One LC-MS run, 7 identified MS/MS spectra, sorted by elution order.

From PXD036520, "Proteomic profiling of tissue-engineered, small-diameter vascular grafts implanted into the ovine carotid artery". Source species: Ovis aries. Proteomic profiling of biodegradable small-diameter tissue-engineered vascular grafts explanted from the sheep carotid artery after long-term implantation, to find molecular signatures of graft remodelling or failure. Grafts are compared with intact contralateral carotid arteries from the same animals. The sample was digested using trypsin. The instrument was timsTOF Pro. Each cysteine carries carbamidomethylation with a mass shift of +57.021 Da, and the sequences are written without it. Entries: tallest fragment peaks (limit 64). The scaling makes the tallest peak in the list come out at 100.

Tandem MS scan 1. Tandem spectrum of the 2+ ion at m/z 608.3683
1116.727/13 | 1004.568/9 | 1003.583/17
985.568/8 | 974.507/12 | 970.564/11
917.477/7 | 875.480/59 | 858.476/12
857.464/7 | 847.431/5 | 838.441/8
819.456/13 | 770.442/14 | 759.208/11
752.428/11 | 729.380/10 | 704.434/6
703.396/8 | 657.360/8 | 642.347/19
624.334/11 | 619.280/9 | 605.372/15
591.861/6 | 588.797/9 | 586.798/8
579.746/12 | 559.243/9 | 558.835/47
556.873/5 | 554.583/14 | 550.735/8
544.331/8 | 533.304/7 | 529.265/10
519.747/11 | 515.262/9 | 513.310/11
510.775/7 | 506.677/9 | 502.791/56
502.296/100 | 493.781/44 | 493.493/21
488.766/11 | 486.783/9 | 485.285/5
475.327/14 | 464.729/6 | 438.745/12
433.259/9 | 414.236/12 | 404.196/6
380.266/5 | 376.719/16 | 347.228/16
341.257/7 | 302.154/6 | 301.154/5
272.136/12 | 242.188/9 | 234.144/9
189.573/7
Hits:
1. VLKGDVEKLSK, secure
Elemental formula: C54H98N14O17
Precursor mass error: -1.1 ppm
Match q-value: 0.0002
Protein: Actin related protein 2 (ACTR2, A0AC11AL11)
Peak labels: y(9)^2+ at 502.30; y(8) at 875.48; y(10)^2+ at 558.84; y(9)-NH3^2+ at 493.78; y(9) at 1003.58; y(3) at 347.23; y(4) at 475.33; internal LKGD at 414.24; b(5) at 513.31; y(2) at 234.14; y(9)-H2O at 985.57; b(3) at 341.26; y(8)-H2O at 857.46; b(4)-H2O at 380.27; internal KGD at 301.15

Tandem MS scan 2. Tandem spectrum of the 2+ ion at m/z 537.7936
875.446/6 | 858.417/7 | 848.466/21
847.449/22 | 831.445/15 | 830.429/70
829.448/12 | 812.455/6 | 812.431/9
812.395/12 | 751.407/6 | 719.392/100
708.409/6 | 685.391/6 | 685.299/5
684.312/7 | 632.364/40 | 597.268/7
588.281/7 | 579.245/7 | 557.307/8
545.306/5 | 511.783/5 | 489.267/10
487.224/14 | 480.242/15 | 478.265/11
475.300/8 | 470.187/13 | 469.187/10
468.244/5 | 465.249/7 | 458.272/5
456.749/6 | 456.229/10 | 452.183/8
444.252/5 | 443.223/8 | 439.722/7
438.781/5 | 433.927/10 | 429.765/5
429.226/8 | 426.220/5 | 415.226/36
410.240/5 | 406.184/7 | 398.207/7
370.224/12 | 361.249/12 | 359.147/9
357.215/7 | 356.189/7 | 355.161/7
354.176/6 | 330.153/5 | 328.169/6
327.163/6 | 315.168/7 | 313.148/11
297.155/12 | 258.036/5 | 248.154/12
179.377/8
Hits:
1. GAVQSGVDLTK, probable
Elemental formula: C45H79N13O17
Precursor mass error: +0.9 ppm
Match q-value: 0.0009
Peak labels: y(7) at 719.39; y(8)-NH3 at 830.43; y(6) at 632.36; y(8)-H2O^2+ at 415.23; y(8) at 847.45; y(3) at 361.25; internal VQS-H2O at 297.16; y(8)-H2O at 829.45; b(5) at 443.22; b(4) at 356.19; y(9)-NH3^2+ at 465.25; internal VQS at 315.17

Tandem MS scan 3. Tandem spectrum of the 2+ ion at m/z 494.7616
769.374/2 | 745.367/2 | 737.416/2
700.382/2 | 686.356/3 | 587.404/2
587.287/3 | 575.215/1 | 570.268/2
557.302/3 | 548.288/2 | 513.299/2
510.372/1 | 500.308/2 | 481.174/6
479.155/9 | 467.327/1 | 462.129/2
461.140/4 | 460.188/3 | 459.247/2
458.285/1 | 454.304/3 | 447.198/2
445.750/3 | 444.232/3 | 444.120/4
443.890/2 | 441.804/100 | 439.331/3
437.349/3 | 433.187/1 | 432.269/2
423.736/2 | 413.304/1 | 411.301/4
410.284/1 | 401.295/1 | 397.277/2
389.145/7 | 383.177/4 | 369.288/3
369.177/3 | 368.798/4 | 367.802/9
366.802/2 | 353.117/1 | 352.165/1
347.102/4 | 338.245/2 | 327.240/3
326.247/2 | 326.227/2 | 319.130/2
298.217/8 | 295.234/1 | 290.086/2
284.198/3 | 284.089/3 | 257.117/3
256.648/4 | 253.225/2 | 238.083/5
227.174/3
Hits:
1. ILVALCEGN, probable
Elemental formula: C42H73N11O14S
Precursor mass error: +2.8 ppm
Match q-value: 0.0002
Peak labels: y(4) at 479.16; y(4)-H2O at 461.14; a(4) at 369.29; b(2) at 227.17; b(4) at 397.28; b(3) at 326.25; y(4)-NH3 at 462.13; y(3) at 319.13; y(5)-NH3 at 575.22; b(5) at 510.37

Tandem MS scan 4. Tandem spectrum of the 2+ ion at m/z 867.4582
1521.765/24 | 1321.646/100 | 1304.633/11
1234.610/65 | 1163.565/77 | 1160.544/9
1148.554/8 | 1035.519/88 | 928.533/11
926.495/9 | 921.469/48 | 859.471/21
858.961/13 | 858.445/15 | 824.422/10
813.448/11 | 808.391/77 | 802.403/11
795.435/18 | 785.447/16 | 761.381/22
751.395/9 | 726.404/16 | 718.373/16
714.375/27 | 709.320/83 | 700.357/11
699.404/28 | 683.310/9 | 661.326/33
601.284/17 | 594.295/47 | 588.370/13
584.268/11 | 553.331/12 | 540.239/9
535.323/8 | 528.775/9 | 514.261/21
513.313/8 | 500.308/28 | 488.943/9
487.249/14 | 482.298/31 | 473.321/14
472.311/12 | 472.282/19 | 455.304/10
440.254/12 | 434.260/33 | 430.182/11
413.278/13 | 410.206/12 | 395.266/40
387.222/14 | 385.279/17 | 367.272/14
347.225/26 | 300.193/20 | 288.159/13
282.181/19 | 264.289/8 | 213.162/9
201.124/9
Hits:
1. LVSLSAQNLVDCSTVK, secure
Elemental formula: C73H128N20O26S
Precursor mass error: -0.6 ppm
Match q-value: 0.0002
Peak labels: y(12) at 1321.65; y(9) at 1035.52; y(6) at 709.32; y(10) at 1163.57; y(7) at 808.39; y(11) at 1234.61; y(8) at 921.47; y(5) at 594.30; b(4)-H2O at 395.27; y(12)^2+ at 661.33; y(4) at 434.26; b(5)-H2O at 482.30; b(7) at 699.40; b(5) at 500.31; y(3) at 347.23; y(14) at 1521.77; y(14)^2+ at 761.38; b(3) at 300.19; b(3)-H2O at 282.18; b(8)-H2O at 795.44; a(4) at 385.28; prec-H2O^2+ at 858.45; internal VSLS at 387.22; prec-NH3^2+ at 858.96; b(4) at 413.28; a(5) at 472.31; b(6)-H2O at 553.33; b(8) at 813.45; y(12)-NH3 at 1304.63; y(15)-NH3^2+ at 802.40; internal SL at 201.12; b(2) at 213.16

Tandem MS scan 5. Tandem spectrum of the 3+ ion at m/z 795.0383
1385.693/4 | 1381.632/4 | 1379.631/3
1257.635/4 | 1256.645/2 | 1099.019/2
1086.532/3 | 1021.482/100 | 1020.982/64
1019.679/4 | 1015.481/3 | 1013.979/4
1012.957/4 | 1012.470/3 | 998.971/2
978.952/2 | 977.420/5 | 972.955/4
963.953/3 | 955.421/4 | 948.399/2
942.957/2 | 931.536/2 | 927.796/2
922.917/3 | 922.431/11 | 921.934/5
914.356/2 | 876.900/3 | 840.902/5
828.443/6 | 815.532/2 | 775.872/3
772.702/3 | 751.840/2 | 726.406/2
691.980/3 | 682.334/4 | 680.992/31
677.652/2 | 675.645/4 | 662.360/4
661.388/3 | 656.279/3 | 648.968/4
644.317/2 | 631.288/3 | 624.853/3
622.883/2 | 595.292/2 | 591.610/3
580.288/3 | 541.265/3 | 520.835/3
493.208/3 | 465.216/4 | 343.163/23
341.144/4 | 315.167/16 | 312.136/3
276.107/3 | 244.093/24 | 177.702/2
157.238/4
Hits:
1. DAGVPTYMYEFQYRPSFSPK, probable
Elemental formula: C111H155N25O32S
Precursor mass error: -2.5 ppm
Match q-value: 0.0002
Peak labels: y(16)^2+ 13C at 1021.48; y(16)^2+ at 1020.98; b(3) at 244.09; b(4) at 343.16; a(4) at 315.17; y(14)^2+ at 921.93; y(11) at 1385.69; y(6) at 662.36; y(16)-NH3^2+ at 1012.47; b(6) at 541.27; internal PTYMY at 656.28; y(15)-NH3^2+ at 963.95; y(18)^2+ at 1099.02; y(10) at 1256.65

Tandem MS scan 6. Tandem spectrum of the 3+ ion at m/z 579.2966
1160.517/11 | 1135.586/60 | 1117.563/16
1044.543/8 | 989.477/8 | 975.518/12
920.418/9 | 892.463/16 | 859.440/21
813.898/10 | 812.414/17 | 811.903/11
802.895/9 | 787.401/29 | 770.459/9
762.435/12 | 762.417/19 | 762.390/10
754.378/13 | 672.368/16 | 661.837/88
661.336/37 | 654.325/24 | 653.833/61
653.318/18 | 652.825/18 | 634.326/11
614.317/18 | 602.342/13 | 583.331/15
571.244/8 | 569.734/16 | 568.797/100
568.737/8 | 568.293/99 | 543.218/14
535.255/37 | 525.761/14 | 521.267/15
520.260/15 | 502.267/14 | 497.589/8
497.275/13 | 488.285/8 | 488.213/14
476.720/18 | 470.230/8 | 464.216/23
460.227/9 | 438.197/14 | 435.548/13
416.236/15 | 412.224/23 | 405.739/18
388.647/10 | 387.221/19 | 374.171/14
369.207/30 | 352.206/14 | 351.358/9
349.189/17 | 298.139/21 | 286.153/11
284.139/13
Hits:
1. IDSVWPFEKVADAMK, secure
Elemental formula: C80H122N18O23S
Precursor mass error: +1.7 ppm
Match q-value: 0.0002
Peak labels: y(10)^2+ 13C at 568.80; y(10)^2+ at 568.29; y(10) at 1135.59; y(5) at 535.26; y(11)^2+ at 661.34; y(4) at 464.22; b(3)-H2O at 298.14; y(7) at 762.42; y(11)-NH3^2+ at 652.83; y(3) at 349.19; internal PFEKVA at 672.37; y(10)-H2O at 1117.56; internal PFEK at 502.27; internal PFE at 374.17; internal DSVW at 488.21; y(13)^2+ at 754.38; y(14)^2+ at 811.90; y(6) at 634.33; y(14)-H2O^2+ at 802.90

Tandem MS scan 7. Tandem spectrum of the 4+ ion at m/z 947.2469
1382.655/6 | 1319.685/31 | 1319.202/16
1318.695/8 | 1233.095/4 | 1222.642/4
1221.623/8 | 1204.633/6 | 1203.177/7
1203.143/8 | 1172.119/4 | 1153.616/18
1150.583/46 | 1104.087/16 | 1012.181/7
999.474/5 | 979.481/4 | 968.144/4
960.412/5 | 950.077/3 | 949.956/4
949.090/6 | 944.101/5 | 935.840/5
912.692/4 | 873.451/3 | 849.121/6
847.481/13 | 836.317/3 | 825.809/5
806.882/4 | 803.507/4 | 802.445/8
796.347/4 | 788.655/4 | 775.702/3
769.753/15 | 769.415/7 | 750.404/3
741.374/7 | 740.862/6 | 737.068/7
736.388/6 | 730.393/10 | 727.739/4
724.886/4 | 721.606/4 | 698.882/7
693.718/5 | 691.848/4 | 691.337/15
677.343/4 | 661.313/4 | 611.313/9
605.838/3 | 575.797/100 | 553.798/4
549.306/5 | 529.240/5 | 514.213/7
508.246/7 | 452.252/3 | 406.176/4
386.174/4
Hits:
1. KNNLGELINTLNAAKVPADTEVVCAPPTAYIDFAR, probable
Elemental formula: C167H269N45O53S
Precursor mass error: +3.3 ppm
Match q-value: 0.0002
Peak labels: y(10)^2+ at 575.80; y(10) at 1150.58; b(22)^2+ at 1153.62; b(25)^2+ 13C at 1319.20; b(21)^2+ at 1104.09; y(12)^2+ at 691.34; b(16)^2+ at 847.48; y(11)^2+ at 611.31; b(23)^3+ at 802.45; b(23)^2+ at 1203.14; y(11) at 1221.62; b(25)^2+ at 1318.70; b(7) at 769.42; internal PADTE at 514.21; y(4) at 508.25; b(34)^3+ at 1204.63; y(13)^2+ at 740.86; b(21)^3+ at 736.39; b(10)^2+ at 549.31; b(14)-H2O^2+ at 724.89; internal PTAYID at 661.31; b(11)^2+ at 605.84